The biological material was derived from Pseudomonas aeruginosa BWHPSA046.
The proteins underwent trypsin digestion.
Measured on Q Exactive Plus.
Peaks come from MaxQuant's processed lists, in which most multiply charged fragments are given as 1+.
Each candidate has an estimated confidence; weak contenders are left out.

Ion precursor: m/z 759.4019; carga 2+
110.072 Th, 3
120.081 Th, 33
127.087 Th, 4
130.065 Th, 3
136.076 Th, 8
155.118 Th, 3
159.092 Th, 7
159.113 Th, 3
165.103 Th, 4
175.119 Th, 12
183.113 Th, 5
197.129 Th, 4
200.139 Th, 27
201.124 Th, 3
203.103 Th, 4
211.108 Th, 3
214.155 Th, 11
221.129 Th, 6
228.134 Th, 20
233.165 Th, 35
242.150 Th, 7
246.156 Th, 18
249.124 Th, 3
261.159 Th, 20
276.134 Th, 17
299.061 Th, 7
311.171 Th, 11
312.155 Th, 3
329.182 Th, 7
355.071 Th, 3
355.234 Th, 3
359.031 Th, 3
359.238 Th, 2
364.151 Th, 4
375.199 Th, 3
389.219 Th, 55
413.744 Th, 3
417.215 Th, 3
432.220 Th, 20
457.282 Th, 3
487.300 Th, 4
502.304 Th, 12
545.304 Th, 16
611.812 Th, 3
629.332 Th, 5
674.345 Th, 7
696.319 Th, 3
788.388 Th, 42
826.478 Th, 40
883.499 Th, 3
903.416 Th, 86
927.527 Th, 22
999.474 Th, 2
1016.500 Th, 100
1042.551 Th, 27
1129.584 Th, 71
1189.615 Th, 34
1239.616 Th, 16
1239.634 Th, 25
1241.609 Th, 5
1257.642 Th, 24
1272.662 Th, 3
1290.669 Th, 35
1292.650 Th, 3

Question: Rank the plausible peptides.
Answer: {"LFQLLDNELGEAR": "99%"}

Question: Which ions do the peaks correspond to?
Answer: 175.119 (y1) | 246.156 (y2) | 375.199 (y3) | 432.220 (y4) | 545.304 (y5) | 674.345 (y6) | 788.388 (y7) | 903.416 (y8) | 1016.500 (y9) | 1129.584 (y10) | 1257.642 (y11) | 261.159 (b2) | 389.219 (b3) | 502.304 (b4) | 999.474 (y9-17) | 1239.634 (y11-18) | 233.165 (a2) | 214.155 (internal-QL-28) | 242.150 (internal-QL) | 276.134 (internal-FQ) | 355.234 (internal-QLL) | 120.081 (Imm-F)

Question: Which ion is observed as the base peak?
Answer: m/z 1016.500: y9, the last 9 residues (LDNELGEAR), charge 1+.